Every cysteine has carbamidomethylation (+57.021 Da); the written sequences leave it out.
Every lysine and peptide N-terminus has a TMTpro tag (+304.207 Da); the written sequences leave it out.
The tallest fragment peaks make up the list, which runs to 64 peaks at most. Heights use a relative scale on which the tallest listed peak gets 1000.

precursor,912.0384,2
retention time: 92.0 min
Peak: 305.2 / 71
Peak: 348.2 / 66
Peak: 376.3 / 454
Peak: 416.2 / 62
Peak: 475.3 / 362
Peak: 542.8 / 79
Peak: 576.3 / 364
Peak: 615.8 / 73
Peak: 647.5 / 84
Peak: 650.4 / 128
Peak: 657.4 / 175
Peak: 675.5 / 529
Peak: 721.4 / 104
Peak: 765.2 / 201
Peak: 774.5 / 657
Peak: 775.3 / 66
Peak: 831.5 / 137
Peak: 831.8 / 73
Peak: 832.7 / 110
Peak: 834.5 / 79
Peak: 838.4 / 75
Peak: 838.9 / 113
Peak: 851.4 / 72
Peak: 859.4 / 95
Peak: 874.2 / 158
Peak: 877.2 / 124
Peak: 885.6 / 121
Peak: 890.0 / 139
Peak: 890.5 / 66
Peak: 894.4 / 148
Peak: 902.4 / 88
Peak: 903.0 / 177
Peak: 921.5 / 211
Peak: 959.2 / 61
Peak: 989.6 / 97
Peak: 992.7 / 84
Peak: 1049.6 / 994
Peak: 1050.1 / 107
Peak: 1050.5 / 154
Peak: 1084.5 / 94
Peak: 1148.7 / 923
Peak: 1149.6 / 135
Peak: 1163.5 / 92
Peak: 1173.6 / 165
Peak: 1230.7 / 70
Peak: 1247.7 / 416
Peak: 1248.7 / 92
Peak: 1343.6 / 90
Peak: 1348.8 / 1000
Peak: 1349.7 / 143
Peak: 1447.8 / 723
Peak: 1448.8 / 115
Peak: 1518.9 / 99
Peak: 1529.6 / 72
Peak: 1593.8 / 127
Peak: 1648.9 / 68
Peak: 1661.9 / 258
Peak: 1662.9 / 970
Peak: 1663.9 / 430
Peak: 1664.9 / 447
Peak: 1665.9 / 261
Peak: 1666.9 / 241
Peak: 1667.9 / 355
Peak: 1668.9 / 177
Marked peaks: [(650.4, "y6"), (721.4, "y7 +A"), (834.5, "y8 +L"), (921.5, "y9 +S"), (992.7, "y10 +A"), (1049.6, "y11 +G"), (1148.7, "y12 +V"), (1247.7, "y13 +V"), (1348.8, "y14 +T"), (1447.8, "y15 +V"), (376.3, "b1 +A"), (475.3, "b2 +V"), (576.3, "b3 +T"), (675.5, "b4 +V"), (774.5, "b5 +V"), (831.5, "b6 +G"), (902.4, "b7 +A"), (989.6, "b8 +S"), (1173.6, "b10 +LA"), (1648.9, "b15"), (657.4, "b4-H2O"), (348.2, "a1"), (647.5, "a4"), (903.0, "p-H2O²⁺"), (775.3, "b5 13C"), (1149.6, "y12 13C"), (1248.7, "y13 13C"), (1349.7, "y14 13C"), (1448.8, "y15 13C")]
Proposed sequence: AVTVVGASLAGLYAAR (confidence 0.99)
Modifications: only the fixed ones
Molecular formula: C76[13C]7H140N20[15N]2O23
Precursor error: -0.8 ppm
Explained intensity: 59%
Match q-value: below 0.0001
Precursor neutral mass: 1822.062 Da
Stretches of unproven order: G11-A15

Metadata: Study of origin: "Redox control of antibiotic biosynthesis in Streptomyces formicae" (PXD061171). Origin (species): Streptomyces formicae. Digestion of the proteins employed trypsin. The instrument in this experiment was Orbitrap Eclipse; ions were fragmented by CID. MS2 resolution: low (0.5 m/z tolerance).